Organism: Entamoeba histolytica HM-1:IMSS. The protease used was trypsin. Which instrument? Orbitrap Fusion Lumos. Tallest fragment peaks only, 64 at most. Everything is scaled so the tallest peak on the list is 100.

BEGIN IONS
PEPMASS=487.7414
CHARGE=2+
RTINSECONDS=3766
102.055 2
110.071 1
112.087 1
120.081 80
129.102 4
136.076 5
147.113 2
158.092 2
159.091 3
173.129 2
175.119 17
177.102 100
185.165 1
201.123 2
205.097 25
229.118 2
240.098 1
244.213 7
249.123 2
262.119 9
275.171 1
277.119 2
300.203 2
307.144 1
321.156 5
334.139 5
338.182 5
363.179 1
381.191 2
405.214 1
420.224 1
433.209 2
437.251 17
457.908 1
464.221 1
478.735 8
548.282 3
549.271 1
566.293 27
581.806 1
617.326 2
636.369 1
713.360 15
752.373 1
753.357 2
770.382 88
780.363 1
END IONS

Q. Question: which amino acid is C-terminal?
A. R, that is, arginine.

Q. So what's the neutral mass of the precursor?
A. 973.468 Da, calculated as (m/z − 1.00728) × 2.

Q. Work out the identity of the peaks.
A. y1 (175.119), y2 (338.182), y3 (437.251), y4 (566.293), y5 (713.360), y6 (770.382), b2 (205.097), b3 (262.119), y1-NH3 (158.092), y2-NH3 (321.156), y3-NH3 (420.224), y4-H2O (548.282), y4-NH3 (549.271), y6-H2O (752.373), y6-NH3 (753.357), a2 (177.102), p-H2O^2 (478.735), internal-EV-CO (201.123), internal-EV (229.118), internal-FE-CO (249.123), internal-FE (277.119), internal-GFE (334.139), internal-GFEV (433.209), Imm-E (102.055), Imm-R-NH3 (112.087), Imm-F (120.081), Imm-Y (136.076)

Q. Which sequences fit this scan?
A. GFGFEVYR (prob. 0.99)